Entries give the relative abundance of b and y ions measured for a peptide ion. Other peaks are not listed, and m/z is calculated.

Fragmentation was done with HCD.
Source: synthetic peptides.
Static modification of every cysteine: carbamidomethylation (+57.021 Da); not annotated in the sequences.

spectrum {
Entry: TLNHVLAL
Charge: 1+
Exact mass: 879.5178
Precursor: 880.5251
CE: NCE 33
#,ProductMz,Height,label
1,329.182,7,b3
2,466.241,94,b4
3,552.350,8,y5
4,565.309,100,b5
5,678.393,41,b6
6,749.430,22,b7
}

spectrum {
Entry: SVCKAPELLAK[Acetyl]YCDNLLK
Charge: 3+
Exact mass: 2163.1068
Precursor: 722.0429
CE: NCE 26
#,ProductMz,Height,label
1,147.113,13,y1
2,187.108,10,b2
3,260.197,10,y2
4,443.229,15,b8(2+)
5,463.226,16,y7(2+)
6,475.233,4,b4
7,487.324,4,y4
8,499.771,12,b9(2+)
9,535.289,4,b10(2+)
10,546.270,12,b5
11,548.279,21,y8(2+)
12,583.797,15,y9(2+)
13,602.351,12,y5
14,620.342,15,b11(2+)
15,640.339,8,y10(2+)
16,762.381,46,y6
17,772.366,13,b7
18,885.450,48,b8
19,925.445,100,y7
20,952.966,7,b16(2+)
21,989.510,22,y16(2+)
22,998.534,19,b9
23,1069.571,17,b10
24,1095.550,46,y8
25,1166.587,57,y9
26,1239.677,11,b11
27,1279.672,9,y10
}

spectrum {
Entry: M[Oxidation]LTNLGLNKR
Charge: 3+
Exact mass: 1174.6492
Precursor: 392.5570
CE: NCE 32
#,ProductMz,Height,label
1,175.119,54,y1
2,209.132,7,y3(2+)
3,261.127,8,b2
4,265.674,8,y4(2+)
5,294.185,25,y5(2+)
6,303.214,18,y2
7,350.727,17,y6(2+)
8,362.174,2,b3
9,407.748,10,y7(2+)
10,417.257,76,y3
11,458.272,17,y8(2+)
12,476.217,4,b4
13,514.814,1,y9(2+)
14,530.341,36,y4
15,587.362,100,y5
16,700.446,27,y6
17,814.489,9,y7
18,915.537,2,y8
}

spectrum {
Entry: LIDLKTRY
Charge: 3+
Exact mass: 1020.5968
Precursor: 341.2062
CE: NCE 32
#,ProductMz,Height,label
1,182.081,3,y1
2,227.175,5,b2
3,284.166,9,y4(2+)
4,338.182,9,y2
5,340.708,23,y5(2+)
6,342.202,3,b3
7,398.222,20,y6(2+)
8,439.230,93,y3
9,454.764,7,y7(2+)
10,567.325,100,y4
11,680.409,47,y5
12,795.436,49,y6
}

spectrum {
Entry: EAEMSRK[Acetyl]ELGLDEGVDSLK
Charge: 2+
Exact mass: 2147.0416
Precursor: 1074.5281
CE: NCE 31
#,ProductMz,Height,label
1,147.113,44,y1
2,260.197,26,y2
3,347.229,100,y3
4,462.256,62,y4
5,618.346,13,y6
6,747.388,53,y7
7,862.415,28,y8
8,874.409,10,b7
9,1003.451,33,b8
10,1032.521,12,y10
11,1116.535,32,b9
12,1173.557,15,b10
13,1286.641,37,b11
14,1401.668,62,b12
15,1530.710,9,b13
16,1801.827,10,b16
}